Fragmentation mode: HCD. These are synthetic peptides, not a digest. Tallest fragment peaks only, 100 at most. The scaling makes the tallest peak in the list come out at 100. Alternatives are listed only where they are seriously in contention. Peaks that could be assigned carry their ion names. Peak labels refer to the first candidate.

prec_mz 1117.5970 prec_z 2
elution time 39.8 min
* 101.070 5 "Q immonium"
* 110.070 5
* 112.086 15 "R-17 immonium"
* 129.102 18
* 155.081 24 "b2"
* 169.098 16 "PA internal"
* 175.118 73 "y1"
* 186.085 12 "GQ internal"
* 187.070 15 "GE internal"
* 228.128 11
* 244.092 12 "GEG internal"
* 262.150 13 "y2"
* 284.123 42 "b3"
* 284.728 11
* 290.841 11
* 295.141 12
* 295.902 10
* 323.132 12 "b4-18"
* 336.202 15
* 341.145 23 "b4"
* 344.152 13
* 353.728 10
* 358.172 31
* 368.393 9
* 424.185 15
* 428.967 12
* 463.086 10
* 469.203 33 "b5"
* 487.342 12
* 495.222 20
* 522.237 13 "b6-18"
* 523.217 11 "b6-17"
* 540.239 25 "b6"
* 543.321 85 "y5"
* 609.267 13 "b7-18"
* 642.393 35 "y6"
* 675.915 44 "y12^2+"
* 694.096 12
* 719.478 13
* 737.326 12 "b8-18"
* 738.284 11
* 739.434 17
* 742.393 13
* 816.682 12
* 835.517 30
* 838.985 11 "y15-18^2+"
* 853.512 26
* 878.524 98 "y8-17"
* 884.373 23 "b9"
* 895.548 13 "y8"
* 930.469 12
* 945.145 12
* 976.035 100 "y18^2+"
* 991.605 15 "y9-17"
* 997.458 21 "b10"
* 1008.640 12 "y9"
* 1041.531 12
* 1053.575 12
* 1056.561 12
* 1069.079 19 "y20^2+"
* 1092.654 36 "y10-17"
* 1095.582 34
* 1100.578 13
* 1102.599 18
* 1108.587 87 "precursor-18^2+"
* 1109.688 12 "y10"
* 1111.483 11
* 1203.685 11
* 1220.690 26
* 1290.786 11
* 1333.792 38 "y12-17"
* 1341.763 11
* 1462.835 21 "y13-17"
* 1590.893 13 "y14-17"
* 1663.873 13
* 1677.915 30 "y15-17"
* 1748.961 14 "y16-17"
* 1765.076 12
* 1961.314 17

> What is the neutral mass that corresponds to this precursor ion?
Subtract 1.00728 from the m/z and multiply the result by 2: 2233.179 Da.

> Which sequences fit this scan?
1) PGEGQASQELQTLPRVPALSR - 99%

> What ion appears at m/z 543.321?
At m/z 543.321 the ion is y5, which denotes the last 5 residues (PALSR), charge 1+.